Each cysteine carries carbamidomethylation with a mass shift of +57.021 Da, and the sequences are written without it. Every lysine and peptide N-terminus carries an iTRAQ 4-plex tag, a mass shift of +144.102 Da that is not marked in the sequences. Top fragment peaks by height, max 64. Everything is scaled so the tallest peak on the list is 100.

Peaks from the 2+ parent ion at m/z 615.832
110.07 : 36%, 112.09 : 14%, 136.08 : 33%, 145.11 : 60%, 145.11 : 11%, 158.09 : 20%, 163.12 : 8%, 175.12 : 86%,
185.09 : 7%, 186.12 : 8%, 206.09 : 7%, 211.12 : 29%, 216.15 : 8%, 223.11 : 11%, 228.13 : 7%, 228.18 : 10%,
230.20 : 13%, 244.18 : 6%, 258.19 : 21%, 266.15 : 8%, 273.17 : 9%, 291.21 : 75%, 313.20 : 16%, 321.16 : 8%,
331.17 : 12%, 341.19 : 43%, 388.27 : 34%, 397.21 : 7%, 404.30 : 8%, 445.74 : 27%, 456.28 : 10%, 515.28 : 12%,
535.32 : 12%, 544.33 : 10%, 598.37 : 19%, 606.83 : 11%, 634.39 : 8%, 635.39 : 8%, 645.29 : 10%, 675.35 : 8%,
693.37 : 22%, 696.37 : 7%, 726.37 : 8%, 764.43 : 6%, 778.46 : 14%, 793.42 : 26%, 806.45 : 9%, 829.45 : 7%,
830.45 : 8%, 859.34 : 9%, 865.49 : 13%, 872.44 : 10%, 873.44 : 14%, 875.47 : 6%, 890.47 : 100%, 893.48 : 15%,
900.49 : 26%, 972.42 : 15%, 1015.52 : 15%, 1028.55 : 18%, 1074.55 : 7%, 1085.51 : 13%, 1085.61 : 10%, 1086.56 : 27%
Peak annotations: 175.12 [y1], 829.45 [y8], 900.49 [y9], 1015.52 [y10], 216.15 [b1], 331.17 [b2], 645.29 [b6], 158.09 [y1-NH3], 606.83 [p-H2O 2+], 112.09 [R-NH3 immonium], 145.11 [cleaved tag]
Putative peptide: ADAGGELNLAR - near certain, 99%
Elemental formula: C48[13C]3H87N16[15N]O18; Calculated mass: 1229.6486 Da; Matched intensity: 23%; Bond coverage: 5 of 10; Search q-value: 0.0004; Protein: Acyl-coenzyme A thioesterase 2, mitochondrial (Acot2, Q9QYR9); Protein positions: 95-105; Measured neutral mass: 1229.649 Da

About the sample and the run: Sampled organism(s): Mus musculus. Sample details: material: sperm; itraq mix: Cmtm4 knockout and wild type. The protease here was trypsin. MS instrument: Q Exactive.